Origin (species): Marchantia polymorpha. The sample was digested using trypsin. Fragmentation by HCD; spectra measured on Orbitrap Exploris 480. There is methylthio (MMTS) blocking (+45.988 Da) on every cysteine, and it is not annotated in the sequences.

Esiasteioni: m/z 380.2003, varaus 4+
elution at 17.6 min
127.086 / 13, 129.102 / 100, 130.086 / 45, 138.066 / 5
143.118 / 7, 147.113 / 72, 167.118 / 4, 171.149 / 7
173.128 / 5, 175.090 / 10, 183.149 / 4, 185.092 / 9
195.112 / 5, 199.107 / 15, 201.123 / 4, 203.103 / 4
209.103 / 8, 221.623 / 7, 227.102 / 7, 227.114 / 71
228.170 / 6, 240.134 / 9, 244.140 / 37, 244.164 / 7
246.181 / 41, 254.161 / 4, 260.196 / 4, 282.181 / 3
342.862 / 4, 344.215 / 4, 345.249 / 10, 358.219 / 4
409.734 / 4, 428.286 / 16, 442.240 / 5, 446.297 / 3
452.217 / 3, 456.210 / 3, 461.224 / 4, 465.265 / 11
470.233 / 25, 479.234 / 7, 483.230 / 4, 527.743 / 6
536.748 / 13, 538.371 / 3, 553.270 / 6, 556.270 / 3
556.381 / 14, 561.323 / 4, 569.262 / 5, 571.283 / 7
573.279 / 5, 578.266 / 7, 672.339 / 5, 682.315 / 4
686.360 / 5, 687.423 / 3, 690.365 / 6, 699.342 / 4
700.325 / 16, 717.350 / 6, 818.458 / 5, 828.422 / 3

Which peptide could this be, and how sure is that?
SRPETEKEDTVVK (0.99)

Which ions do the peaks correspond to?
  129.102 y1-18
  130.086 y1-17
  147.113 y1
  173.128 y3^2+
  199.107 internal PE-28
  201.123 internal TV
  227.102 internal PE
  227.114 b2-17
  228.170 y2-18
  244.140 b2
  246.181 y2
  254.161 internal RP
  345.249 y3
  409.734 y7^2+
  428.286 y4-18
  442.240 a4
  446.297 y4
  470.233 b4
  479.234 b8^2+
  527.743 b9-18^2+
  536.748 b9^2+
  553.270 b5-18
  561.323 y5
  571.283 b5
  578.266 b10-18^2+
  682.315 b6-18
  690.365 y6
  700.325 b6
  818.458 y7
  828.422 b7